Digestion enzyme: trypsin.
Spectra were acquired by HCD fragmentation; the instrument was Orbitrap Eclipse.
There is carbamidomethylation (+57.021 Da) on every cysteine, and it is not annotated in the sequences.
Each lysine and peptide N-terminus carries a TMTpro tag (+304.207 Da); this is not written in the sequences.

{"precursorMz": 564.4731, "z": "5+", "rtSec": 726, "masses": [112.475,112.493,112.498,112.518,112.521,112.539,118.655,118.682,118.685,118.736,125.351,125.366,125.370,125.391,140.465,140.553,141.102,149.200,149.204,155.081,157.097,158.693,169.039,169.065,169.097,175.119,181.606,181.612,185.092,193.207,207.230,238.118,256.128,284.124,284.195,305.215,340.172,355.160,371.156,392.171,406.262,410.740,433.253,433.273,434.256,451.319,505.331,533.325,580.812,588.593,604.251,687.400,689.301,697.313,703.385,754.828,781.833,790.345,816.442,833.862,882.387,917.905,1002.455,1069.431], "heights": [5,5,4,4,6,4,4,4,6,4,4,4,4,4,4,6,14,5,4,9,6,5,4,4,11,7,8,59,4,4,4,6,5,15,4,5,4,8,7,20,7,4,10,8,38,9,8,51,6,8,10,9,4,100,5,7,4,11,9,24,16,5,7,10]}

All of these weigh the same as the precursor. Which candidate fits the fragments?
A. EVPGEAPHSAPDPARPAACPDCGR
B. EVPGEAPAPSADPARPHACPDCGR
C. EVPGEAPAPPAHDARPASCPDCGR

Answer: B, EVPGEAPAPSADPARPHACPDCGR.

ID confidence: very strong
Peak assignments: 141.10 (AP-CO internal) | 155.08 (PG internal) | 157.10 (PS-CO internal) | 169.10 (AP internal) | 175.12 (y1) | 185.09 (PS internal) | 238.12 (APS-H2O internal) | 256.13 (APS internal) | 284.12 (PGE internal) | 305.22 (cleaved tag) | 355.16 (PGEA internal) | 371.16 (PSAD internal) | 392.17 (y3) | 406.26 (a1) | 434.26 (b1) | 505.33 (a2) | 533.33 (b2) | 588.59 (y16+++) | 604.25 (y5) | 687.40 (b4) | 697.31 (y12++) | 754.83 (y13++) | 781.83 (y14-NH3++) | 790.35 (y14++) | 816.44 (b5) | 833.86 (y15++) | 882.39 (y16++) | 917.91 (y17++) | 1069.43 (y9)